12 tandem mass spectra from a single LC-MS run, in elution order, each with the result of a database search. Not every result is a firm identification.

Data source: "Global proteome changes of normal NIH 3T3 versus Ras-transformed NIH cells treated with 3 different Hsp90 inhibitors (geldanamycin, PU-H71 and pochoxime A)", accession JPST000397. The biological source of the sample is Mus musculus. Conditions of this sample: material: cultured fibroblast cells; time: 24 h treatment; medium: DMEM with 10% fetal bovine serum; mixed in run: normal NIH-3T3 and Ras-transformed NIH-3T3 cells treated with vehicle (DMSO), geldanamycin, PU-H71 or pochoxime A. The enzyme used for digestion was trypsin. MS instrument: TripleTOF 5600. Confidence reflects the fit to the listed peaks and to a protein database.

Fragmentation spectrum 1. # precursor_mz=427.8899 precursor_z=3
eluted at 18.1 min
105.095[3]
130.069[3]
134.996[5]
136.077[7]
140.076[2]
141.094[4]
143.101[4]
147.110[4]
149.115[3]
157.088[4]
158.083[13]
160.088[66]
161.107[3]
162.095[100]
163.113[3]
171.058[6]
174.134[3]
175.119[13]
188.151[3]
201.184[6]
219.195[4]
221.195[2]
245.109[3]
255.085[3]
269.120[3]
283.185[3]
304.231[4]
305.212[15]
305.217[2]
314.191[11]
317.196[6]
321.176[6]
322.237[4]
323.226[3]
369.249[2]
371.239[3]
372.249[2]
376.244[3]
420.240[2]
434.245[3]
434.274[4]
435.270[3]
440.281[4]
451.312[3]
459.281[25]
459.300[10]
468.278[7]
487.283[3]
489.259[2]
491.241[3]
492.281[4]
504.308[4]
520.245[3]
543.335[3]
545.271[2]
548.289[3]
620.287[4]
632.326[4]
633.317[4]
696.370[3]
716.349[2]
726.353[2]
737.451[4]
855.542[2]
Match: unassigned

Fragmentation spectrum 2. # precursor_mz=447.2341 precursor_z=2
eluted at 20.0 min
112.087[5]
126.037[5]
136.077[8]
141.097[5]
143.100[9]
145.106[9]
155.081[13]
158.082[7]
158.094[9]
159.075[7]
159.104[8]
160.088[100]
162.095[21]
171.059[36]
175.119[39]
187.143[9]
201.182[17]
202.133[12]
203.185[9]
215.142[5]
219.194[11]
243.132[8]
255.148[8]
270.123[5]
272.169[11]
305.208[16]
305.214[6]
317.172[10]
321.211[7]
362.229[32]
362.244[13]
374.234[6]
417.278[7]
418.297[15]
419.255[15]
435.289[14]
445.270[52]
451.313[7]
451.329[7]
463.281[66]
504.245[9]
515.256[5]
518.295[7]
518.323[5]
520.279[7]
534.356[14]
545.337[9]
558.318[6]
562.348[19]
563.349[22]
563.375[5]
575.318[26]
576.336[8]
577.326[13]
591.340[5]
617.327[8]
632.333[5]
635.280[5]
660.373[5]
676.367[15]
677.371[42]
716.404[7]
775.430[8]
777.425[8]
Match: unidentified

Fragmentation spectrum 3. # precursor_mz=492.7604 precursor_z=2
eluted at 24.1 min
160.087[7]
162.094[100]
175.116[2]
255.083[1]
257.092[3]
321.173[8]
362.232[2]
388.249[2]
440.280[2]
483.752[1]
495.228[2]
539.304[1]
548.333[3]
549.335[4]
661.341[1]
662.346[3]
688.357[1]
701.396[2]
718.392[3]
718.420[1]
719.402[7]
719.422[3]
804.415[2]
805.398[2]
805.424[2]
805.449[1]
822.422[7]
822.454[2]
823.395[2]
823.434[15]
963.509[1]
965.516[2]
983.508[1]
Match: unassigned

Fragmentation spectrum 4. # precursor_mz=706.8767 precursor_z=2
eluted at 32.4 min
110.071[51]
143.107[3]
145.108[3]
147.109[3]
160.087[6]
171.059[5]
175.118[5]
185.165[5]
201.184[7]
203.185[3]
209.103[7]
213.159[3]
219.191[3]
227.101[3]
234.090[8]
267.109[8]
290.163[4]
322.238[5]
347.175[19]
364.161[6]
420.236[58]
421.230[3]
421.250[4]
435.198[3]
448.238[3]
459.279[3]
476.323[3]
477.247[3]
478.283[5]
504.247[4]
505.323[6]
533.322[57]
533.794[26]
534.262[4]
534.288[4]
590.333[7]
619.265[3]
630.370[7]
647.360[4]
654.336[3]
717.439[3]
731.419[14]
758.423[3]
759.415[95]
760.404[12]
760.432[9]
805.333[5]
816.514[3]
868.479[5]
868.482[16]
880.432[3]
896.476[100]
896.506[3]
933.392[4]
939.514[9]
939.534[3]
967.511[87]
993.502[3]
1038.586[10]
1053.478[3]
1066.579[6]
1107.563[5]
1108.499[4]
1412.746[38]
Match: no reliable match

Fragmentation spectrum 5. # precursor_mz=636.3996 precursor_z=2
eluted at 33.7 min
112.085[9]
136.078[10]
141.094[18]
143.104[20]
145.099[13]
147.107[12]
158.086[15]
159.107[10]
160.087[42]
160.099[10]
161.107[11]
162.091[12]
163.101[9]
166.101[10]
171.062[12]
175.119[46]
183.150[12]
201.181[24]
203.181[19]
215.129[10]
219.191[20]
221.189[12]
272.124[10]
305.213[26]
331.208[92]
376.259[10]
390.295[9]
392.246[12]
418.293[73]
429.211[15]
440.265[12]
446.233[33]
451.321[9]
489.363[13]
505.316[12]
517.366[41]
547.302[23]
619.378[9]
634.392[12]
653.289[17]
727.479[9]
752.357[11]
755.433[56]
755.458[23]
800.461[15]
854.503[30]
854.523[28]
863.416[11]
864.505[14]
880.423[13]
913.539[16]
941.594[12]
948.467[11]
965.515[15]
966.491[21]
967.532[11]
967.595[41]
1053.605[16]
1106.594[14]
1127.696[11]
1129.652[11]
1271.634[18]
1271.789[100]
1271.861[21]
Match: none found

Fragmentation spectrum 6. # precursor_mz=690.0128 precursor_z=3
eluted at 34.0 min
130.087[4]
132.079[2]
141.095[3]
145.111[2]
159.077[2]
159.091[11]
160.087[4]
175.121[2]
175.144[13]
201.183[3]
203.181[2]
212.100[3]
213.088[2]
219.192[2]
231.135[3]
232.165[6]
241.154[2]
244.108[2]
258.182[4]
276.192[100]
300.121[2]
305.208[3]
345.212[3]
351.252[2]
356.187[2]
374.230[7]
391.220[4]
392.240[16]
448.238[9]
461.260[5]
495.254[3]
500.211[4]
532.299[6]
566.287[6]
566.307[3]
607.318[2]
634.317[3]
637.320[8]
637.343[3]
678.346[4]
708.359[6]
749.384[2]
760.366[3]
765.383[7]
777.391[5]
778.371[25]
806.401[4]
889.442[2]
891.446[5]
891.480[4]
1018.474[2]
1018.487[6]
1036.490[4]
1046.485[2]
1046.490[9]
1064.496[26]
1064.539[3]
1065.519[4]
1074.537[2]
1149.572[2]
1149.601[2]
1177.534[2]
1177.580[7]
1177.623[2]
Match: unassigned

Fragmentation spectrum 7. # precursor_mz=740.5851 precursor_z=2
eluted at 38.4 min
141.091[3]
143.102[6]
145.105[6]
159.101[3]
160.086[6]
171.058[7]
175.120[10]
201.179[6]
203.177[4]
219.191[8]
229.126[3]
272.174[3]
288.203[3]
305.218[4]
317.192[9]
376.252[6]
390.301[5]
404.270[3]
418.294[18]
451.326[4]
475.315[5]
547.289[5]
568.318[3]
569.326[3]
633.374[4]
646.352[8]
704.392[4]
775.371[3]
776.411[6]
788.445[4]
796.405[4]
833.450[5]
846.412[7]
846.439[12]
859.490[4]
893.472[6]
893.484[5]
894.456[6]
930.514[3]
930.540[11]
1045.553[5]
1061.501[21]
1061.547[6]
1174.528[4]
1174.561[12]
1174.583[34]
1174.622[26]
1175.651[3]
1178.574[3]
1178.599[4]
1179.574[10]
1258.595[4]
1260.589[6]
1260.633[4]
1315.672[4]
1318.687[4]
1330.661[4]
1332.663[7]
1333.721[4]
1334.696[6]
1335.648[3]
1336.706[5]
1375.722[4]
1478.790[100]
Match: unidentified

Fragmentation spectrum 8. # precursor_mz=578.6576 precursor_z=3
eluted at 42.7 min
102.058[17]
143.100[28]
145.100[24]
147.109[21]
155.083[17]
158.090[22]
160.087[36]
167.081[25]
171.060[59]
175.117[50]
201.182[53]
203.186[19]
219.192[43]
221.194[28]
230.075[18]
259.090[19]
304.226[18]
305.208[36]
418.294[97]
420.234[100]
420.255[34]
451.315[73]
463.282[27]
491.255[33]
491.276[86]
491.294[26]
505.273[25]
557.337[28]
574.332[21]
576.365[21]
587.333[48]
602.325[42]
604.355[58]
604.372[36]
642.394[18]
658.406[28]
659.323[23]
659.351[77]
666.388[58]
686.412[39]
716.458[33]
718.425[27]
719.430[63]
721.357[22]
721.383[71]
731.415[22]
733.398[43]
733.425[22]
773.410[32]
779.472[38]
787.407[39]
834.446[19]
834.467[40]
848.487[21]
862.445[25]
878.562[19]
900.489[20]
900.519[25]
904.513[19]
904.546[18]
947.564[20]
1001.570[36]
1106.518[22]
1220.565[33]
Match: [iTRAQ8plex]-WTELLQGPSAATR
Reliability: fairly high
Modifications: an iTRAQ 8-plex tag on the N-terminus | Species: Mus musculus
Peak labels:
- y1-NH3+, 158.09
- y1+, 175.12
- b1+, 491.29
- y5+, 505.27
- b2-H2O+, 574.33
- y6+, 602.33
- y7+, 659.35
- b3+, 721.38
- y8+, 787.41
- b4+, 834.47
- y9+, 900.49

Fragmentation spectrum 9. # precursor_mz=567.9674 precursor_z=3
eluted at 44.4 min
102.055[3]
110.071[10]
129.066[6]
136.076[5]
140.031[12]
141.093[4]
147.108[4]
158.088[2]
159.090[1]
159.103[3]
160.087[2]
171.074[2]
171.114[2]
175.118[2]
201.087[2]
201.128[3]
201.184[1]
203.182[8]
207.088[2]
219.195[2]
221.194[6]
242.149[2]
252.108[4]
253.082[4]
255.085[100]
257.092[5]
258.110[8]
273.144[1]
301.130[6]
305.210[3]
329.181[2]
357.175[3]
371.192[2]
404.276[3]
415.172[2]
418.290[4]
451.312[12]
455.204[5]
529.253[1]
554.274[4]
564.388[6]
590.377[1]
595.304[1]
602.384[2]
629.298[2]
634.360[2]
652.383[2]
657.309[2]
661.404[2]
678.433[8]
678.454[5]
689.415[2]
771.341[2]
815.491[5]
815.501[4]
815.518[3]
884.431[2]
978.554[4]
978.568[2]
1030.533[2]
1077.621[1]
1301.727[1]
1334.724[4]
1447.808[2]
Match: none found

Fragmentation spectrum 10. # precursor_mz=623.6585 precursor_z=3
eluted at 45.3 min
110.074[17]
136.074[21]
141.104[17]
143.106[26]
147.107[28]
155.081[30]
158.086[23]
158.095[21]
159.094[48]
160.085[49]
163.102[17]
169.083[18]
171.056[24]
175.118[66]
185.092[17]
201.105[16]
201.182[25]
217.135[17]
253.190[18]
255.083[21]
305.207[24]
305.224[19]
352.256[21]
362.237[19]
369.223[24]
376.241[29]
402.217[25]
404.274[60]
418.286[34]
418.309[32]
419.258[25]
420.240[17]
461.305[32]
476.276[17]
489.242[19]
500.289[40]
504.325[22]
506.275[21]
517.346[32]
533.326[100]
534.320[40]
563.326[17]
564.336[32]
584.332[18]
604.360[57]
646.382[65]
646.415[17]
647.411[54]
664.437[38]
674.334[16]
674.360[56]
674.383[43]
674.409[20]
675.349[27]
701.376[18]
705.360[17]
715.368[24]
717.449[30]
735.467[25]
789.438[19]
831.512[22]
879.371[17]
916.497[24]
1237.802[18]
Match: none found

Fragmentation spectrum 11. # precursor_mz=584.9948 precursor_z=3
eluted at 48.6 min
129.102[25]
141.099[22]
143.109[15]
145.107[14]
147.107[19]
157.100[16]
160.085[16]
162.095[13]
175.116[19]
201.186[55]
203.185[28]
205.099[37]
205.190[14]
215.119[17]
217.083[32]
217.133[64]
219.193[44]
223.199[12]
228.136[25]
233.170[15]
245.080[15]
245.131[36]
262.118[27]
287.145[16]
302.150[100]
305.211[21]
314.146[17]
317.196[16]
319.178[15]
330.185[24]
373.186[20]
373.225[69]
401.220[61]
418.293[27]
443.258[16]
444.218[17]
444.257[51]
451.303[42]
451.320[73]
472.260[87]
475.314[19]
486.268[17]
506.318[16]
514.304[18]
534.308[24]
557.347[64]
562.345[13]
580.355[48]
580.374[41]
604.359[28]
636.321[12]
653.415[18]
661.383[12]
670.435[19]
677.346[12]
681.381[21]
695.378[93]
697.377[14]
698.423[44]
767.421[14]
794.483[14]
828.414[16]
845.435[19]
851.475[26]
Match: no reliable match

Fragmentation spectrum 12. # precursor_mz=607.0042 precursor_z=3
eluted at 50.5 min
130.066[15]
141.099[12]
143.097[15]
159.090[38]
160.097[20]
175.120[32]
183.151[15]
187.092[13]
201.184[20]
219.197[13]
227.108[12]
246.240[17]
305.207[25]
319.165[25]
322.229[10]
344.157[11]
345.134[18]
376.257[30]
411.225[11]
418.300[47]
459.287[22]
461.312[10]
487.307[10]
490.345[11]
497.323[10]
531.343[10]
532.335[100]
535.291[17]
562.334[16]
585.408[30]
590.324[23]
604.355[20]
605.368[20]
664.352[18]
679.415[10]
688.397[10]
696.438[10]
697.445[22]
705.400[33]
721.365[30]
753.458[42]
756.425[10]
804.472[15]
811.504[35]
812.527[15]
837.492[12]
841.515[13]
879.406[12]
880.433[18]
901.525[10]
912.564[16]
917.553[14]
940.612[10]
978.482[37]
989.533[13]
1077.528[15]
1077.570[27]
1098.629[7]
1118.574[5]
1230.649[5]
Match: [iTRAQ8plex]-PGMMWTPELALLR
Reliability: medium
Peak labels:
- immonium W, 159.09
- y1+, 175.12
- internal-PELA, 411.23
- b2+, 459.29
- a3+, 562.33
- y5+, 585.41
- b3+, 590.32
- y6-H2O+, 696.44
- b4+, 721.37
- y7+, 811.50
- y8+, 912.56
- y9+, 1098.63